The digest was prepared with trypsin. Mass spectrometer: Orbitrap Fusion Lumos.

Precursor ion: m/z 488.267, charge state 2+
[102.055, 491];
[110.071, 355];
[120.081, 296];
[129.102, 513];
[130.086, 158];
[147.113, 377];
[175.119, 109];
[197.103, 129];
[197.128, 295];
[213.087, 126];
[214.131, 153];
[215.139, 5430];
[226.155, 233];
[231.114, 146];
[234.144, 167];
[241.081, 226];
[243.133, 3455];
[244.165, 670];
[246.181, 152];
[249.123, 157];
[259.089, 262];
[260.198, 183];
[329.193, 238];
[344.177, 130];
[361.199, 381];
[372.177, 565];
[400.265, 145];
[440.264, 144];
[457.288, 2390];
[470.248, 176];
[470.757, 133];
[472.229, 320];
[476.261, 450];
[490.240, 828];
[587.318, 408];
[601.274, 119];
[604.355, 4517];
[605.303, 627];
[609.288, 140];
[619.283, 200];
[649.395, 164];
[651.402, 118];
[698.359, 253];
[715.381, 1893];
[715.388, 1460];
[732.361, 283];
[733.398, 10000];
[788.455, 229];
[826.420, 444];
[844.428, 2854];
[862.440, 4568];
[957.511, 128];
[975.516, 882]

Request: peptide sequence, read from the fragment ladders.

The 2+ precursor at m/z 488.267 corresponds to a neutral mass of 974.519 Da.

The y ladder begins at 19.018 (water plus a proton) and is read from the C-terminus:
y1 147.113: +128.095 = K
y2 244.165: +97.052 = P
y3 400.265: +156.100 = R
y4 457.288: +57.023 = G
y5 604.355: +147.067 = F
y6 733.398: +129.043 = E
y7 862.440: +129.042 = E
What remains between the final y ion and the whole peptide (MH+)? 113.09 = L/I

b ions, from the N-terminus, starting at a proton (1.007):
b2 243.133: +242.126 = maybe E + L/I, or K + N; order not shown
b3 372.177: +129.044 = E
b? 732.361: +360.184 = residues not identified by this step
MH+ - H2O - last b ion: 225.16 = maybe K + P; order not shown

Calculated mass 974.519 Da; matched peptide LEEFGRPK. The ladders do not distinguish L from I.

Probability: 99%
Peak labels: 733.398 y6, 215.139 a2, 862.440 y7, 604.355 y5, 243.133 b2, 844.428 y7-H2O, 457.288 y4, 715.388 y6-H2O, 490.240 int. EFGR, 244.165 y2, 372.177 b3, 129.102 y1-H2O, 102.055 immonium E, 361.199 int. FGR, 147.113 y1, 120.081 immonium F, 732.361 b6, 226.155 y2-H2O, 130.086 y1-NH3, 214.131 int. GR, 400.265 y3, 440.264 y4-NH3